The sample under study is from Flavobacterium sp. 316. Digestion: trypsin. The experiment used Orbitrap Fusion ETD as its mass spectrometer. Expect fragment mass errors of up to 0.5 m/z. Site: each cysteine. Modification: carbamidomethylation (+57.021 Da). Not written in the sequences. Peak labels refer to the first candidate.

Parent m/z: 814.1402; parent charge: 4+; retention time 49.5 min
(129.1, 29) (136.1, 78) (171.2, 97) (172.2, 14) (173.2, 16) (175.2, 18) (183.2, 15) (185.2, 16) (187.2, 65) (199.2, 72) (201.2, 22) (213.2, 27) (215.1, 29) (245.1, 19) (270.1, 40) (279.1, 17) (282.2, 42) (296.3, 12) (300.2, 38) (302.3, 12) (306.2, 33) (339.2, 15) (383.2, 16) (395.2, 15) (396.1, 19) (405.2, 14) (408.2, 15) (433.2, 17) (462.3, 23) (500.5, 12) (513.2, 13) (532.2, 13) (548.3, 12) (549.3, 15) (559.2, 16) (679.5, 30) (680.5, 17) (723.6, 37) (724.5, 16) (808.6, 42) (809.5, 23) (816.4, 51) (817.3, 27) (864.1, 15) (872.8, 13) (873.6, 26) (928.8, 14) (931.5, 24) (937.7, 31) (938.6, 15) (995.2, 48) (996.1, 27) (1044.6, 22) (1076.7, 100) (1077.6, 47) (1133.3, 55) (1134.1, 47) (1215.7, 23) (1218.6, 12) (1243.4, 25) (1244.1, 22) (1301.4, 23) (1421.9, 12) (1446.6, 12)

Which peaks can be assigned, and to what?
imm. Y = 136.1, a2 = 171.2, y1 = 175.2, b2 = 199.2, b3-H2O = 282.2, b3 = 300.2, y2 = 306.2, y4 = 548.3, y5 = 679.5, y5 isotope = 680.5, y12^2+ = 723.6, y14^2+ = 808.6, y6 = 816.4, y6 isotope = 817.3, y15-H2O^2+ = 864.1, y15^2+ = 872.8, y7 = 931.5, y16^2+ = 937.7, y17^2+ = 995.2, y8 = 1044.6, y18^2+ = 1076.7, y19^2+ = 1133.3, y21^2+ = 1243.4

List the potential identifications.
VVTISGPDGYIYDEEGISGEKIDHMLEMR
Conf.: 99%